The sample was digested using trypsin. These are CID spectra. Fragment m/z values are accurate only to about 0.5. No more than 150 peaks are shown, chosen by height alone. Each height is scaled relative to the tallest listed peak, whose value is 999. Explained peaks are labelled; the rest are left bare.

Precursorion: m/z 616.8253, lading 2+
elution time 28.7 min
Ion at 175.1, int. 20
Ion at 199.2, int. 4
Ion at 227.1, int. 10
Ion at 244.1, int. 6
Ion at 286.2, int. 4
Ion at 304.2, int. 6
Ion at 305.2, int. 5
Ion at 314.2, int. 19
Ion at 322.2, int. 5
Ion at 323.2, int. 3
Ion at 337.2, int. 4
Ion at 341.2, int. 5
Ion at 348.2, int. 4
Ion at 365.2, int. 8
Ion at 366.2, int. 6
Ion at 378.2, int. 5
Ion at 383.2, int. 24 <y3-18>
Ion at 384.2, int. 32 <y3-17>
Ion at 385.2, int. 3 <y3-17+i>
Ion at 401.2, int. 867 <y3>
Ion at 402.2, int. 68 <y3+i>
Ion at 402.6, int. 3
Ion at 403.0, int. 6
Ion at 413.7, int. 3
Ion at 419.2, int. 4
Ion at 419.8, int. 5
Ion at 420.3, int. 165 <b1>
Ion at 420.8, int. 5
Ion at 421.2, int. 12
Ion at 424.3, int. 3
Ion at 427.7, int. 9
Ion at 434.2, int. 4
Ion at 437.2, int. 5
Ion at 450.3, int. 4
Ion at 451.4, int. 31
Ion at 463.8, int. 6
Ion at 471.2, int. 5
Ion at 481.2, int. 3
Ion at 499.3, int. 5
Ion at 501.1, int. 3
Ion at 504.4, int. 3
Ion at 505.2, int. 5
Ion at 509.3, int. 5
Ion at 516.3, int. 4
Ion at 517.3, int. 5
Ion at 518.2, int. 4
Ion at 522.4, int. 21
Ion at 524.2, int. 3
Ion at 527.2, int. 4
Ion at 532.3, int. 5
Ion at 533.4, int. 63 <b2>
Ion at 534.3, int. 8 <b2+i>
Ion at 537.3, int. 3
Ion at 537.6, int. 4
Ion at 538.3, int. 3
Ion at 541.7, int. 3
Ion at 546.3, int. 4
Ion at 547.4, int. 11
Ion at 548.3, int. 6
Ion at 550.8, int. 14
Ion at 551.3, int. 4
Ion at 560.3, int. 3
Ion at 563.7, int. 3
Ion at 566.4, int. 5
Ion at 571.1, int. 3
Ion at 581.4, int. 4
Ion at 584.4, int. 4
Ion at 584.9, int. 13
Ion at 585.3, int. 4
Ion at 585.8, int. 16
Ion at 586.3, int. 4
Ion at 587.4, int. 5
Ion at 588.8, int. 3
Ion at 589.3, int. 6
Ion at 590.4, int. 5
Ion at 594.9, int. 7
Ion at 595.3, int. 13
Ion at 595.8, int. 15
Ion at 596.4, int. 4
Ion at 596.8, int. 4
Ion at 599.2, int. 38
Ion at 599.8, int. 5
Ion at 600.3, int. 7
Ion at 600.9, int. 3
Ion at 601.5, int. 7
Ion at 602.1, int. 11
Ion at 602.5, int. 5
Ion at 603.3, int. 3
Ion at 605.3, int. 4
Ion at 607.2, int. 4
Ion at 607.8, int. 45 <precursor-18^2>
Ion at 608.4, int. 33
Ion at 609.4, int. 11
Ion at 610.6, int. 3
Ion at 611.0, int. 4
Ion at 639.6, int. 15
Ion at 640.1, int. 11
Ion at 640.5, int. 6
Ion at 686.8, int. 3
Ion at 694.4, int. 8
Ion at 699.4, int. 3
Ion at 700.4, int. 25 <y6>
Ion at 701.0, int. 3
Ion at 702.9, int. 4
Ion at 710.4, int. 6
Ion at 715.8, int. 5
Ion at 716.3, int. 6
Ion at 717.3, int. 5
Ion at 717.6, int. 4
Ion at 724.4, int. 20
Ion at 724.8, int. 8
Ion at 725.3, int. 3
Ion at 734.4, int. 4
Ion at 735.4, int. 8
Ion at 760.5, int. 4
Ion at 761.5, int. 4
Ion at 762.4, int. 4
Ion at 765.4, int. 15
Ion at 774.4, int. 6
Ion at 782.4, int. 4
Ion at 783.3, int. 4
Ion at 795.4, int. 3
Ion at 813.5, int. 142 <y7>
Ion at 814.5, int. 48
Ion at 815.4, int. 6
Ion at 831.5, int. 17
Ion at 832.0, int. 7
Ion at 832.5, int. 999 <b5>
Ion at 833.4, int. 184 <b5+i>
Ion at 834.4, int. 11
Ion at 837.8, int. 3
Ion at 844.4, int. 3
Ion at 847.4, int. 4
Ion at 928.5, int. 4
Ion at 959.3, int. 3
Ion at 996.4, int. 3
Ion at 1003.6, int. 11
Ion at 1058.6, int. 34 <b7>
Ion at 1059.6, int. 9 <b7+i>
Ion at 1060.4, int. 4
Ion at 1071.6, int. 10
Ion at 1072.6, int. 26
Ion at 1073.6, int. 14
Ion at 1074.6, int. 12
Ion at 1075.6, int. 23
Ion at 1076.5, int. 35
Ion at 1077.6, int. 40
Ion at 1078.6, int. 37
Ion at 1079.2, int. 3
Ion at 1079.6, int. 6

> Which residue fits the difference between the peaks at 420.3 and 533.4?
Gap 113.1: leucine or isoleucine (L/I), residue mass 113.1.

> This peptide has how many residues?
It has 8 residues.

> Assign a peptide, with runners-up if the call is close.
(tmtpro)-DLPSDPER (confidence 98%)

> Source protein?
Mitotic checkpoint serine/threonine-protein kinase BUB1 beta (BUB1B, O60566), residues 630 to 637.